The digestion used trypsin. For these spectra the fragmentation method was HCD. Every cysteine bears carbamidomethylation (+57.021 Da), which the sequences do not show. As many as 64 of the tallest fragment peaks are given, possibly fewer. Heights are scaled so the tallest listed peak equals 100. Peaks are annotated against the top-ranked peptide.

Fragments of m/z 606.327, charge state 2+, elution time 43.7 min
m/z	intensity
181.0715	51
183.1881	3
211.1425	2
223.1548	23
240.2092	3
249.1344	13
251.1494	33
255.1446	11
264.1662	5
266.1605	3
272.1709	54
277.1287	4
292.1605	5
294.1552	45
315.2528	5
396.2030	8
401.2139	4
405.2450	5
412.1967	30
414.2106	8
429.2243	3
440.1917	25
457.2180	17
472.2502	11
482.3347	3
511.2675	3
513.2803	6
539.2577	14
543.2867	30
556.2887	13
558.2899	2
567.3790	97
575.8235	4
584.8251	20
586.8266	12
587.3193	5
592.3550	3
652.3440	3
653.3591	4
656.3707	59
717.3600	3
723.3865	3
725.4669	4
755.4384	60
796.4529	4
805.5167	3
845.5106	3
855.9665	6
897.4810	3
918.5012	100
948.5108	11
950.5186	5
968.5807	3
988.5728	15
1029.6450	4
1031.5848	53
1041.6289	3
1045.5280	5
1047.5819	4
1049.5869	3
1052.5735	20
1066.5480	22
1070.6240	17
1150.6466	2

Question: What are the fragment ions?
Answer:
272.17: y2
401.21: y3
472.25: y4
543.29: y5
656.37: y6
755.44: y7
918.50: y8
1031.58: y9
181.07: b1
294.16: b2
457.22: b3
556.29: b4
255.14: y2-17
266.16: a2
429.22: a3

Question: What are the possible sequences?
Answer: [+43.0058]-HLYVLAAEPR
Match confidence: secure, 99%

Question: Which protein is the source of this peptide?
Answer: Anaphase-promoting complex subunit 1 (ANAPC1, Q9H1A4), residues 1608 to 1617.

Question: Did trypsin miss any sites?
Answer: Count: 0.

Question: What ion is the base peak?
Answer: The peak at m/z 918.5012 is assigned to y8, which represents the last 8 residues (YVLAAEPR), charge 1+.

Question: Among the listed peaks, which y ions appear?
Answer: y2, y3, y4, y5, y6, y7, y8 and y9.